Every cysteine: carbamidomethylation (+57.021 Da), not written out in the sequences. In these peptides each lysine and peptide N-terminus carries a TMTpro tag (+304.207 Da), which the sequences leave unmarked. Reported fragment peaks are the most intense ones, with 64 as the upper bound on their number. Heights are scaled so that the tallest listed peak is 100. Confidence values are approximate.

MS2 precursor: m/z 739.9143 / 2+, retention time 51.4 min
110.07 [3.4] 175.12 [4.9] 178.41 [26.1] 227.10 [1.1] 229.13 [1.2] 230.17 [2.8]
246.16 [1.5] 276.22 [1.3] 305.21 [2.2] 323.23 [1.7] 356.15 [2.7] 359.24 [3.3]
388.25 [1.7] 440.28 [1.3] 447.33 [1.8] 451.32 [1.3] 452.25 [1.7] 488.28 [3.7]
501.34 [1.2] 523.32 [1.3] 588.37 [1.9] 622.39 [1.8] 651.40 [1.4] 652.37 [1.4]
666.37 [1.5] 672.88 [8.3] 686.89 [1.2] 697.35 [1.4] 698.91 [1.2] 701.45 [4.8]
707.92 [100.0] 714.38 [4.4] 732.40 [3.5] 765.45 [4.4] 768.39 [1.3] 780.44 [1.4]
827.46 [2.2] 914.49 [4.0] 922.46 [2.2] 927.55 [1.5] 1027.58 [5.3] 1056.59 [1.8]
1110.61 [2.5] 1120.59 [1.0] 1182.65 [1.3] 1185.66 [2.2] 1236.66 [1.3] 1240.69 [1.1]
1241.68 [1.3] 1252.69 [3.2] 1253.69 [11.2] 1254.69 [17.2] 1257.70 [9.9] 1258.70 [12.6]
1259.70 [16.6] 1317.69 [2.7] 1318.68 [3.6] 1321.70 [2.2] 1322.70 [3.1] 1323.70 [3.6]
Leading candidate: M[+15.9949]LSLPEELAR, probability 0.90
PTMs: oxidation on M1
Intensity explained: 48%
Protein match: [Pyruvate dehydrogenase [acetyl-transferring]]-phosphatase 1, mitochondrial (PDP1, Q9P0J1)
Protein positions: 503-512
Protein's organism: Homo sapiens
Precursor neutral mass: 1477.814 Da
Order not fixed by the main ion series: P5-E6
Annotation:
175.12: y1 +R
246.16: y2 +A
359.24: y3 +L
488.28: y4 +E
714.38: y6 +PE
827.46: y7 +L
914.49: y8 +S
1027.58: y9 +L
452.25: b1 +M[+15.9949]
652.37: b3 +LS
765.45: b4 +L
1120.59: b7 +PEE
229.13: y2-NH3
697.35: y6-NH3
501.34: b2-CH4SO
588.37: b3-CH4SO
701.45: b4-CH4SO
927.55: b6-CH4SO
1056.59: b7-CH4SO
707.92: p-CH4SO 2+
305.21: whole tag

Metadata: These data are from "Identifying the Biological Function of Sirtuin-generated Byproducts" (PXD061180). Sample source (organism): Homo sapiens. Experimental condition: strain: HCT116; material: cell lysate; extract: soluble fraction after 48-58 °C heat gradient; multiplexed treatments: water control, O-acetyl-ADP-ribose, ADP-ribose, nicotinamide, NAD, AMP (1 mM each). Protease used: trypsin. Run on Orbitrap Fusion Lumos, fragmented with HCD.